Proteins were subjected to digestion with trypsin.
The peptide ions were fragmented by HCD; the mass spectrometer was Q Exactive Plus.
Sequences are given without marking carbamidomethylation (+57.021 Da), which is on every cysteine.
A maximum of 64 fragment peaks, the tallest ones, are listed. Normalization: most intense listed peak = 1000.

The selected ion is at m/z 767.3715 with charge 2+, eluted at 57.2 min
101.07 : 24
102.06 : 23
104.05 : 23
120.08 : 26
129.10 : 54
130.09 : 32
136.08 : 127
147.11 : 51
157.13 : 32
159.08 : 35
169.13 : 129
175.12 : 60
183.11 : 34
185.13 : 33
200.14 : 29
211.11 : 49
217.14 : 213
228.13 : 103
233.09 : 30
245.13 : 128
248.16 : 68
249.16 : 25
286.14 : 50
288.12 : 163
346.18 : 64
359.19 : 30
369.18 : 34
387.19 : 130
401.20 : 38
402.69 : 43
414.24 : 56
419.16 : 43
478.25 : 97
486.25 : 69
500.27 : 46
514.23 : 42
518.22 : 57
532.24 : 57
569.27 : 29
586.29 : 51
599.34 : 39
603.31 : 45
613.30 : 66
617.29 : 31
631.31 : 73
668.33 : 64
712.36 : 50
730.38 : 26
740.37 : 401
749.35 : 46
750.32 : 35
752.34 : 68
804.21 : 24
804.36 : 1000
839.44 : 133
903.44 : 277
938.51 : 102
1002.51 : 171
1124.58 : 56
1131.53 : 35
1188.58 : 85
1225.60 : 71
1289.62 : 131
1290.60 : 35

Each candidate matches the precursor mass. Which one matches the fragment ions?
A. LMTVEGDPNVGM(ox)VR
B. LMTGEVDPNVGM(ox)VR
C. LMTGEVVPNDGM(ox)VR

Answer: C

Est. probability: 99%
Ion assignments: imm(E) (102.06) | imm(M) (104.05) | int TG (159.08) | y1+ (175.12) | a2+ (217.14) | int MT (233.09) | b2+ (245.13) | int GEV (286.14) | int TGE (288.12) | b3+ (346.18) | int TGEV (387.19) | y7++ (402.69) | y4-CH4SO+ (414.24) | int MTGE (419.16) | y4+ (478.25) | b5-H2O+ (514.23) | b5+ (532.24) | b6-H2O+ (613.30) | b6+ (631.31) | b7-H2O+ (712.36) | b7+ (730.38) | y7-CH4SO+ (740.37) | y7+ (804.36) | y8-CH4SO+ (839.44) | y8+ (903.44) | y9-CH4SO+ (938.51) | y9+ (1002.51) | y10+ (1131.53) | y11+ (1188.58) | y12+ (1289.62)